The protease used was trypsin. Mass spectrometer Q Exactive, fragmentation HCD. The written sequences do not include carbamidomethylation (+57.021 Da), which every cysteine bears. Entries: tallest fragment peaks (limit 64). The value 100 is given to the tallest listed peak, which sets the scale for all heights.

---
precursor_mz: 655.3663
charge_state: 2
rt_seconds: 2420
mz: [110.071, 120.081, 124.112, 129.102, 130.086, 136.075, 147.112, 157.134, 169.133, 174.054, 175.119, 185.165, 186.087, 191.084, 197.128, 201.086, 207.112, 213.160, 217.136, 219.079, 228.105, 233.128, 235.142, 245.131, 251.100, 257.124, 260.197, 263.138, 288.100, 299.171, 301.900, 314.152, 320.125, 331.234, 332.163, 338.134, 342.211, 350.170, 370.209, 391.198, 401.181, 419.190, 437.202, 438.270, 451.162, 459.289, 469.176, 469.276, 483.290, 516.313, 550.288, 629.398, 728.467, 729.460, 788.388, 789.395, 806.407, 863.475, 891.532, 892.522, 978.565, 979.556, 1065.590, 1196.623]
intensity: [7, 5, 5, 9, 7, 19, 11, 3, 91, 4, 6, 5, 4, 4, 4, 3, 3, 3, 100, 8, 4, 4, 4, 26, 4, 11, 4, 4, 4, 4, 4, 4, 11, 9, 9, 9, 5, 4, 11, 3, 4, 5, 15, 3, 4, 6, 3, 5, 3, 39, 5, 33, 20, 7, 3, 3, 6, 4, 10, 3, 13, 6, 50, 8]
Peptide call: IMSSYVIGQAIK (0.99)
Chemical formula: C59H100N14O17S
Calculated mass: 1308.7112 Da
Intensity explained: 71%
Backbone bonds with an ion: 11 of 11
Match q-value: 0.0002
Measured neutral mass: 1308.718 Da
Order taken from the database: none
Assigned peaks:
  147.11 y1
  260.20 y2
  331.23 y3
  459.29 y4
  516.31 y5
  629.40 y6
  728.47 y7
  891.53 y8
  978.57 y9
  1065.59 y10
  1196.62 y11
  245.13 b2
  332.16 b3
  419.19 b4
  129.10 y1-H2O
  130.09 y1-NH3
  314.15 b3-H2O
  401.18 b4-H2O
  217.14 a2
  391.20 a4
  185.17 int VI-CO
  186.09 int GQ
  191.08 int MS-CO
  213.16 int VI
  219.08 int MS
  235.14 int YV-CO
  251.10 int SY
  257.12 int GQA
  263.14 int YV
  299.17 int IGQ
  320.13 int SSY-H2O
  338.13 int SSY
  350.17 int SYV
  370.21 int IGQA
  437.20 int SSYV
  469.18 int MSSY
  136.08 imm(Y)